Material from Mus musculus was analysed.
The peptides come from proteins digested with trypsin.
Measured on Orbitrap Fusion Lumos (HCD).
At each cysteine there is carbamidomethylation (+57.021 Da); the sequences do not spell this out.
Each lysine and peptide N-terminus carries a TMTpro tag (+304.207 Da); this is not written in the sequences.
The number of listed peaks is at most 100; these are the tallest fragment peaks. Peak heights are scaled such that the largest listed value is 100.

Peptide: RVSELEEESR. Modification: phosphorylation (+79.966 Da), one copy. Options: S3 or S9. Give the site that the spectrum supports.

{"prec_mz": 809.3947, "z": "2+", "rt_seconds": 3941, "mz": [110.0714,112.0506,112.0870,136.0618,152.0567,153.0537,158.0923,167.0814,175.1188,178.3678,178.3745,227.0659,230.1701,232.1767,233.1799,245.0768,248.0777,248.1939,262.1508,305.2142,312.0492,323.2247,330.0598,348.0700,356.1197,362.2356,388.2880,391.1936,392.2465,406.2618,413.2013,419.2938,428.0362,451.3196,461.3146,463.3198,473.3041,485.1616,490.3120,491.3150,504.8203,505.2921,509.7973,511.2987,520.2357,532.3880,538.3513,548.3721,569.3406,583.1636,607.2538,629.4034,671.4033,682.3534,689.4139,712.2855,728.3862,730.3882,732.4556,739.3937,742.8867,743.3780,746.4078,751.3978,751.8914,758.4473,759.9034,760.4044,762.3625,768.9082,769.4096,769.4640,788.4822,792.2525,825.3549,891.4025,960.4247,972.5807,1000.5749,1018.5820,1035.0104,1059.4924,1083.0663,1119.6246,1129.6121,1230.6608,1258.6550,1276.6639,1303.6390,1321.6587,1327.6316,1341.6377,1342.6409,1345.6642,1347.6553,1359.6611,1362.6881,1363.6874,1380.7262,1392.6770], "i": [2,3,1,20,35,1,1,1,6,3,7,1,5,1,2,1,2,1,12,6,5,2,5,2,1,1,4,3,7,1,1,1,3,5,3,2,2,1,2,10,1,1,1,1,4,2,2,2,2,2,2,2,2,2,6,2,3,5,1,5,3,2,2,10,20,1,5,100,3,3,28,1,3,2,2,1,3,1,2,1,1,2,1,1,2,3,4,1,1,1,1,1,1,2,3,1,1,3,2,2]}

The residue carrying it is S3: RVS[Phospho]ELEEESR. ion(s): y2 at 262.1508, y3 at 391.1936 and y4 at 520.2357 | fits: S3 | does not fit: S9.

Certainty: near certain
Explained peaks:
  112.0870 imm(R-NH3)
  158.0923 y1-NH3
  175.1188 y1
  262.1508 y2
  305.2142 tag ion
  391.1936 y3
  461.3146 b1
  520.2357 y4
  532.3880 a2
  629.4034 b3-H3PO4
  758.4473 b4-H3PO4
  760.4044 prec-H3PO4++
  762.3625 y6
  891.4025 y7
  960.4247 y8-H3PO4
  1000.5749 b6-H3PO4
  1059.4924 y9-H3PO4
  1129.6121 b7-H3PO4
  1258.6550 b8-H3PO4